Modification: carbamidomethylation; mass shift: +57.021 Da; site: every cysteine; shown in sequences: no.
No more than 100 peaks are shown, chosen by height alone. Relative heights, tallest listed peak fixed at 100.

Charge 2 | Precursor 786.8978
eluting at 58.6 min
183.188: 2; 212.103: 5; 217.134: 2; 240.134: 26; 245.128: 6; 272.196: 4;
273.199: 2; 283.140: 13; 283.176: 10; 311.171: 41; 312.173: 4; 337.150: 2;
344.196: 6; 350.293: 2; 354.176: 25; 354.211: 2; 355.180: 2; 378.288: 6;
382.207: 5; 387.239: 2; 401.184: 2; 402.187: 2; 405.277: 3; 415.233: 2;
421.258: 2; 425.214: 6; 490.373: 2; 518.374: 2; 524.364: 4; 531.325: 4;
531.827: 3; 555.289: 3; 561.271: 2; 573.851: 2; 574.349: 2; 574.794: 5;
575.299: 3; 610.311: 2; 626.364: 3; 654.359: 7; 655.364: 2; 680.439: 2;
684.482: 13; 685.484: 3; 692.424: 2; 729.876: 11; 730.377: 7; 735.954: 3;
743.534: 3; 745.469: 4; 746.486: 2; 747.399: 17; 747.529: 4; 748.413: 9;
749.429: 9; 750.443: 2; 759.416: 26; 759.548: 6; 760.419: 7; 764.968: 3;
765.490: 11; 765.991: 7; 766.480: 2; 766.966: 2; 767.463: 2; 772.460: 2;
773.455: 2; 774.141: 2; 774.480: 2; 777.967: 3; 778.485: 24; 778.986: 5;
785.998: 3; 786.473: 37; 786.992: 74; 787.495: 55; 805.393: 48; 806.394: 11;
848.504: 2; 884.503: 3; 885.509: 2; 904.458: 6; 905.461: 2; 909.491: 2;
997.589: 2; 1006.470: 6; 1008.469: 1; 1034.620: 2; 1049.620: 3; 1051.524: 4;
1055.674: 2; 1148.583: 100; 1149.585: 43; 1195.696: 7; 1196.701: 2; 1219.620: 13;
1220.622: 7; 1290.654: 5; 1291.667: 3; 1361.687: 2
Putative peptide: [+43.0058]-APAAAPFVPFSGGGQR, probability 99%
Molecular formula: C71H105N21O20
Monoisotopic mass: 1571.7845 Da
Intensity explained: 48%
Bond coverage: 9 of 15
Protein's organism: Homo sapiens
Precursor neutral mass: 1571.781 Da
Order not shown by the fragments: P9-F10, S11-R16
Fragment annotation: 212.10 (b2+), 217.13 (int(PF-CO)), 240.13 (int(PAA)), 245.13 (int(PF)), 283.14 (b3+), 311.17 (int(PAAA)), 312.17 (int(PAAA) isotope), 344.20 (int(PFV)), 354.18 (b4+), 355.18 (b4+ isotope), 415.23 (int(APFV)), 425.21 (b5+), 555.29 (int(PAAAPF)), 561.27 (y6+), 574.79 (y11++), 575.30 (y11++ isotope), 610.31 (y12++), 729.88 (y15++), 730.38 (y15++ isotope), 805.39 (y8+), 806.39 (y8+ isotope), 904.46 (y9+), 905.46 (y9+ isotope), 1051.52 (y10+), 1148.58 (y11+), 1149.59 (y11+ isotope), 1219.62 (y12+), 1220.62 (y12+ isotope), 1290.65 (y13+), 1291.67 (y13+ isotope), 1361.69 (y14+)

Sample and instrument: Species: Homo sapiens. Sample details: strain: BT-474; material: cultured breast cancer cells; extract: full proteome, hydrophilic strong anion exchange fractionation; fraction: 1. Protease: trypsin. Method used for fragmentation: HCD.